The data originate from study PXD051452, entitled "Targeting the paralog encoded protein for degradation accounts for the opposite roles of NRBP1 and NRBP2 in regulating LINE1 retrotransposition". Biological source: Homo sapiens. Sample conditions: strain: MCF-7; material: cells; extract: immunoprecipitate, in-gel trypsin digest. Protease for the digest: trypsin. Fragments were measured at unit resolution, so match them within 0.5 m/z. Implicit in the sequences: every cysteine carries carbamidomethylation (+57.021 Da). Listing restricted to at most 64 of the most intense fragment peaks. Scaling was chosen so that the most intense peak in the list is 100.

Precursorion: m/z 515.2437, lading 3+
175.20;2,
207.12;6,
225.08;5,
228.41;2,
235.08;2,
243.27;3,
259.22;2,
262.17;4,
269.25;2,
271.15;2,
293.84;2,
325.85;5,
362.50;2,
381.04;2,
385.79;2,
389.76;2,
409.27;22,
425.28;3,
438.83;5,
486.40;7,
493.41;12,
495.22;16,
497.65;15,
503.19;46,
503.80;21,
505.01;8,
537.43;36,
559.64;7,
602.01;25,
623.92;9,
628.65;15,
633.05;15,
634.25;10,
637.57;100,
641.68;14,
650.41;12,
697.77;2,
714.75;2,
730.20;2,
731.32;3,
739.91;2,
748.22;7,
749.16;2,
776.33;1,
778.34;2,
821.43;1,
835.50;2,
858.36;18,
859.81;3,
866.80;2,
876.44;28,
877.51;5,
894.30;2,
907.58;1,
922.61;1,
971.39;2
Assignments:
650.41: y5
325.85: y5(2+)
225.08: b2
409.27: b4
637.57: b7
207.12: b2-H2O
876.44: b9-H2O
438.83: b9-H2O(2+)
495.22: a5
877.51: b9-H2O iso1
Top hit: (pyro)-QLSPNGGQEDTRMK
Match probability: 90%
Elemental formula: C62H102N20O24S; Calculated mass: 1542.7097 Da; Error: -0.2 ppm; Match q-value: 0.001; Order not shown by the fragments: Q1-L2, S3-P4, N5-G7, Q8-E9, D10-K14